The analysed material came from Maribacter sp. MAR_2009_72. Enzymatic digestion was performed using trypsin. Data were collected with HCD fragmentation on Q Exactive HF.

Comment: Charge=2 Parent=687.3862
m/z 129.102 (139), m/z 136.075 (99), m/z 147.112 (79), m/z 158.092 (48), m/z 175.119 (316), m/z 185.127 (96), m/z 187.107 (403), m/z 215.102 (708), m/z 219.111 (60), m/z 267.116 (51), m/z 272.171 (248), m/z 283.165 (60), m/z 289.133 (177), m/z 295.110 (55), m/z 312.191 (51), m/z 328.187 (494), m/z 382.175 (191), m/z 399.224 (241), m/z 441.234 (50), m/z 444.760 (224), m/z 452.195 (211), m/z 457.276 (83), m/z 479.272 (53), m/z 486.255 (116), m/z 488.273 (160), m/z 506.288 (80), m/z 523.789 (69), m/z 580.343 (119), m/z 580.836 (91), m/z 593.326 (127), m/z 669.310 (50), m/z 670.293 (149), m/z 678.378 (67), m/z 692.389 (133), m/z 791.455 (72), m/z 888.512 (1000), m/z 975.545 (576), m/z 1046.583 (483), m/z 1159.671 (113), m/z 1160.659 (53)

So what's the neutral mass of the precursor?
1372.758 Da. Working: subtract the proton mass 1.00728 from the m/z, then multiply by 2.

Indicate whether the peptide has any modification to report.
Negative.

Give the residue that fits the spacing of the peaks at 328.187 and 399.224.
Here the gap is 71.037, a match for alanine (A) with its residue mass of 71.037.

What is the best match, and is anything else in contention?
DVLASPVVSGSSKK [0.99]

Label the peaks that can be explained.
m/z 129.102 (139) [y1-H2O], m/z 136.075 (99) [?], m/z 147.112 (79) [y1], m/z 158.092 (48) [?], m/z 175.119 (316) [?], m/z 185.127 (96) [internal LA], m/z 187.107 (403) [a2], m/z 215.102 (708) [b2], m/z 219.111 (60) [?], m/z 267.116 (51) [?], m/z 272.171 (248) [?], m/z 283.165 (60) [?], m/z 289.133 (177) [?], m/z 295.110 (55) [?], m/z 312.191 (51) [?], m/z 328.187 (494) [b3], m/z 382.175 (191) [?], m/z 399.224 (241) [b4], m/z 441.234 (50) [?], m/z 444.760 (224) [y9^2], m/z 452.195 (211) [?], m/z 457.276 (83) [?], m/z 479.272 (53) [y10-H2O^2], m/z 486.255 (116) [b5], m/z 488.273 (160) [y10^2], m/z 506.288 (80) [y5], m/z 523.789 (69) [y11^2], m/z 580.343 (119) [y12^2], m/z 580.836 (91) [?], m/z 593.326 (127) [y6], m/z 669.310 (50) [?], m/z 670.293 (149) [?], m/z 678.378 (67) [precursor-H2O^2], m/z 692.389 (133) [y7], m/z 791.455 (72) [y8], m/z 888.512 (1000) [y9], m/z 975.545 (576) [y10], m/z 1046.583 (483) [y11], m/z 1159.671 (113) [y12], m/z 1160.659 (53) [?]